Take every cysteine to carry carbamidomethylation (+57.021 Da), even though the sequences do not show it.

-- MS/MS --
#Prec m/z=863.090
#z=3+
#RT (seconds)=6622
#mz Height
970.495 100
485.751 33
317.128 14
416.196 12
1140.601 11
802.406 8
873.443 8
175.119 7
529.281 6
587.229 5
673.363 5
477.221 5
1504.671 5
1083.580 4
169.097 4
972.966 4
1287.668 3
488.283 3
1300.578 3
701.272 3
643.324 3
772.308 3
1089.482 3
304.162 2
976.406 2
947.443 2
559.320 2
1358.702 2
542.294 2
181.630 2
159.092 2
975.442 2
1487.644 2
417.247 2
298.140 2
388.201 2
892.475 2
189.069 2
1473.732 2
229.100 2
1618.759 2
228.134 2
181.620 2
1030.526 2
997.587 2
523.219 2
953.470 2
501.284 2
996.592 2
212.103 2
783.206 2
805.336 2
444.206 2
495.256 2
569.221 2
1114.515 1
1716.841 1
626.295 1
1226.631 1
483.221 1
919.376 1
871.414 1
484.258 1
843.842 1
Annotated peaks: 970.495 = y9, 485.751 = y9²⁺, 317.128 = b3, 416.196 = b4, 1140.601 = y11, 802.406 = y7, 873.443 = y8, 175.119 = y1, 529.281 = b5, 587.229 = int(PMGWD), 673.363 = y6, 1504.671 = b14, 1083.580 = y10, 169.097 = int(PA), 972.966 = y18²⁺, 1287.668 = y12, 488.283 = y4, 1300.578 = b12, 643.324 = b6, 304.162 = y2, 559.320 = y5, 1358.702 = y13, 542.294 = y10²⁺, 159.092 = imm(W), 1487.644 = b14-NH3, 417.247 = y3, 298.140 = int(PAE), 388.201 = a4, 189.069 = b2, 1473.732 = y14, 229.100 = int(PM), 228.134 = int(QV), 953.470 = y9-NH3, 501.284 = a5, 212.103 = int(NP), 1114.515 = b10, 1716.841 = y16, 626.295 = b6-NH3, 483.221 = int(PAENA), 871.414 = b8
First choice: GMQVINPMGWDAFGLPAENAAIER
Estimated confidence: confident
PTMs: none | Molecular formula: C114H175N31O34S2 | Theoretical neutral mass: 2586.2359 Da | Explained intensity: 85% | Bond coverage: 20 of 23 | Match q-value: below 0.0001 | Measured neutral mass: 2586.248 Da

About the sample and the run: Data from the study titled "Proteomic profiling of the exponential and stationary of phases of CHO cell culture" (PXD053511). The analysed material came from Cricetulus griseus. Sample conditions: strain: CHO-K1GS (non-antibody producing); material: cell pellet; medium: CD FortiCHO with 4 mM L-glutamine; treatment: cycloheximide before harvest; dose: 100 µg/ml for 5 min; time: 96 h (exponential phase). The digestion used trypsin. Acquisition details: instrument Orbitrap Eclipse, fragmentation HCD.